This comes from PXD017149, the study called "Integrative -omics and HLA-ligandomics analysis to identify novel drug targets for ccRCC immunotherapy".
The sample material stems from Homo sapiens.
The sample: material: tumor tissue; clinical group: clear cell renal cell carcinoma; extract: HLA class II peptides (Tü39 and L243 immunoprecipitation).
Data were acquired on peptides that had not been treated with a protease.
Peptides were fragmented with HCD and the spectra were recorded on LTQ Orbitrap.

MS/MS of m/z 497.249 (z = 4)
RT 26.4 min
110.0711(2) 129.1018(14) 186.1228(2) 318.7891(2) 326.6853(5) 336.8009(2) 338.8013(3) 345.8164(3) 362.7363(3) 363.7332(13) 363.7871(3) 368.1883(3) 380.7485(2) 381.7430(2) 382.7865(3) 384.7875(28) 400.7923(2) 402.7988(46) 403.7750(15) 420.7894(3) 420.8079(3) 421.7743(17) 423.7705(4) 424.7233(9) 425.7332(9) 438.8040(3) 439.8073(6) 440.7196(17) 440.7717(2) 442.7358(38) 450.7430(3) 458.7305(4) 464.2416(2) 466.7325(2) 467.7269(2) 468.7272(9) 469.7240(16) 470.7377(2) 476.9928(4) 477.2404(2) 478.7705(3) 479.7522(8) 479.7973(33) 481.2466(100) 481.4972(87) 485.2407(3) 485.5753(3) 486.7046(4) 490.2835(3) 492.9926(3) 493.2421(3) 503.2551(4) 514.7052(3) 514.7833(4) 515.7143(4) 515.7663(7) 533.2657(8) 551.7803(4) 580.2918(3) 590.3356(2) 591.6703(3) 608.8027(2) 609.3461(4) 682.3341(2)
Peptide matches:
  YRRM[+15.9949]FGGPGTASRPSSSR | highly likely, 90%
PTMs: oxidation on M4
Calculated mass: 1984.9650 Da
Explained intensity: 37%
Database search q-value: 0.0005
Species: Homo sapiens
Order not fixed by the main ion series: Y1-M4, G9-R13, P14-R18
Peak identities: [(368.1883, "y11 3+"), (481.2466, "precursor-CH4SO 4+"), (481.4972, "precursor-CH4SO 4+ isotope"), (485.2407, "b13 3+"), (485.5753, "b13 3+ isotope"), (492.9926, "precursor-NH3 4+"), (493.2421, "precursor-NH3 4+ isotope"), (503.2551, "y10 2+"), (533.2657, "y5"), (551.7803, "y11 2+"), (580.2918, "y12 2+"), (608.8027, "y13 2+"), (682.3341, "y14 2+")]